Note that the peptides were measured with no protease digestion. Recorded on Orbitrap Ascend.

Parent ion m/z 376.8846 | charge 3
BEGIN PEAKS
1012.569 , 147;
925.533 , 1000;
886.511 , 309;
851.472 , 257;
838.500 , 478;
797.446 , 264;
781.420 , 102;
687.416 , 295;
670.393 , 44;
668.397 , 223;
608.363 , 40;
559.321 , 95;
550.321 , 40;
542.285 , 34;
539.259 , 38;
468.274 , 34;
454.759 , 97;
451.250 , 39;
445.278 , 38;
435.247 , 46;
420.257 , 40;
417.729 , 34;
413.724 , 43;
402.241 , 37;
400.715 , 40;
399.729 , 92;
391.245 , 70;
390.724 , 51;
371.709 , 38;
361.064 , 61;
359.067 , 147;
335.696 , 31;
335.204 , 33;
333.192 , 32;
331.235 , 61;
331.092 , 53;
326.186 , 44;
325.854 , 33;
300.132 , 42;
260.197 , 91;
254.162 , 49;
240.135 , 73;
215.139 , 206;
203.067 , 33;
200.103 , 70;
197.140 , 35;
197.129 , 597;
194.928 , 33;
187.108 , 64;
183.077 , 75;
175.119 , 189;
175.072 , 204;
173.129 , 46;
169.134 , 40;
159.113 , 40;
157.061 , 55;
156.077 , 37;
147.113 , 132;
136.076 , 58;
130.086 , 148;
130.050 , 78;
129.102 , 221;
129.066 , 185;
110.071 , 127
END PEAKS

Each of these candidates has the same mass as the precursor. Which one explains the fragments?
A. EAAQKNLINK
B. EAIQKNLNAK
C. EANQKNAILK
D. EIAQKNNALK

Choose D, EIAQKNNALK. The matched b and y ions number 1 for A, 5 for B, 2 for C and 7 for D.

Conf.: 99%
Peaks accounted for:
y1: 147.113
y2: 260.197
y3: 331.235
y4: 445.278
y5: 559.321
y6: 687.416
y8: 886.511
y1-18: 129.102
y1-17: 130.086
y6-17: 670.393
y6-17(2+): 335.696
y7-17(2+): 399.729
y8-17(2+): 435.247
a2: 215.139
internal NNA: 300.132